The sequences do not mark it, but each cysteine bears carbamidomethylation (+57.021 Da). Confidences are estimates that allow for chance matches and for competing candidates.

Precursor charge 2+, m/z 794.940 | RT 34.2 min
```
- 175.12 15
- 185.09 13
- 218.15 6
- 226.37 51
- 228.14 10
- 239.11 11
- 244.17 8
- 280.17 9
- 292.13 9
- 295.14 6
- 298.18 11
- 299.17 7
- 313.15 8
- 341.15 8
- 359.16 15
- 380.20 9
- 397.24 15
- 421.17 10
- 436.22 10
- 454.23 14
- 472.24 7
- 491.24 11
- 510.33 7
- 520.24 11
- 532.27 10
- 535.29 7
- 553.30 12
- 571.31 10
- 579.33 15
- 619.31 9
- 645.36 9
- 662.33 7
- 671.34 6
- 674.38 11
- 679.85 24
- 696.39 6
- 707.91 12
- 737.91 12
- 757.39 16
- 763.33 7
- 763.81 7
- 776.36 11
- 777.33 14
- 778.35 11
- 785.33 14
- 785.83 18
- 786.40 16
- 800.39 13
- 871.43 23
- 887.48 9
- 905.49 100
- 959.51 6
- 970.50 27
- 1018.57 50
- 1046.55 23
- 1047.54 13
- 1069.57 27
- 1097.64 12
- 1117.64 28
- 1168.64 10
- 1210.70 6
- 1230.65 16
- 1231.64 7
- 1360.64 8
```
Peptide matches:
  SSPSLVLPTQPHTPK, confident
Modified residues: none
Matched intensity: 37%
Bond coverage: 7 of 14
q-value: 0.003
From protein: CREB-regulated transcription coactivator 2 (CRTC2, Q53ET0)
Protein positions: 489-503
Taxon: Homo sapiens
Precursor neutral mass: 1587.865 Da
Fragment assignments: 905.49 is y8, 1018.57 is y9, 1117.64 is y10, 579.33 is y5, 397.24 is internal PSLV, 359.16 is b4, 454.23 is b5-H2O, 553.30 is b6-H2O, 707.91 is y13(2+), 298.18 is internal PSL, 571.31 is b6, 280.17 is internal PSL-H2O, 887.48 is y8-H2O, 341.15 is b4-H2O, 244.17 is y2, 510.33 is internal PSLVL, 472.24 is b5, 662.33 is internal PTQPHT

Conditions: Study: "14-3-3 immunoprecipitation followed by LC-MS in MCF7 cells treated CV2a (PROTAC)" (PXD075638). The biological material was derived from Homo sapiens. Recorded for this sample: strain: MCF7; material: cells; extract: pan-14-3-3 immunoprecipitation. Digested with trypsin. Spectra from Orbitrap Exploris 480, fragmentation method HCD.